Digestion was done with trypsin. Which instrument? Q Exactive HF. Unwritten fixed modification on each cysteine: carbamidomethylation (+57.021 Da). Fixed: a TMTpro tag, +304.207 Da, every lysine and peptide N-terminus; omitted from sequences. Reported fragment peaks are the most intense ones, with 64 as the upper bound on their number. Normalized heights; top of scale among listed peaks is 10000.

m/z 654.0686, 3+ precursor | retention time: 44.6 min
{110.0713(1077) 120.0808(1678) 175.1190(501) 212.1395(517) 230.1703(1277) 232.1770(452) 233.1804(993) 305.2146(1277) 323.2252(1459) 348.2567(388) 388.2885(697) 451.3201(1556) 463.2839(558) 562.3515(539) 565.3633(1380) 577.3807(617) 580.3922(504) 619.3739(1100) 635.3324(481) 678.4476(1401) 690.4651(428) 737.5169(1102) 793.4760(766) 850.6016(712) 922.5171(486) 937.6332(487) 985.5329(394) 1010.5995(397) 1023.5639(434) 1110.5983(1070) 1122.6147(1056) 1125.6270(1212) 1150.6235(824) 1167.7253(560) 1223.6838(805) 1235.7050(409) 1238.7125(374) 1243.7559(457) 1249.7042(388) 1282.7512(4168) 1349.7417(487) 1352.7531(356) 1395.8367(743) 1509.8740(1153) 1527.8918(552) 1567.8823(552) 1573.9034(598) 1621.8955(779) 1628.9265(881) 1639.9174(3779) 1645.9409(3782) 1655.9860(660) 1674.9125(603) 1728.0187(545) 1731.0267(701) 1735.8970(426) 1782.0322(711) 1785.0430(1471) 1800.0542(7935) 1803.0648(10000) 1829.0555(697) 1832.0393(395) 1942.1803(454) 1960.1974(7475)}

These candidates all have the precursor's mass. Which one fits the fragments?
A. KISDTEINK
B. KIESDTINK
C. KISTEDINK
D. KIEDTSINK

(C)
Matched b and y ions: 12 for A, 10 for B, 15 for C and 10 for D.

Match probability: 99%
Marked peaks: 305.21 (tag ion), 451.32 (y1), 565.36 (y2), 678.45 (y3), 737.52 (b1), 793.48 (y4), 850.60 (b2), 922.52 (y5), 937.63 (b3), 1023.56 (y6), 1110.60 (y7), 1167.73 (b5), 1223.68 (y8), 1282.75 (b6), 1395.84 (b7), 1509.87 (b8), 1960.20 (precursor)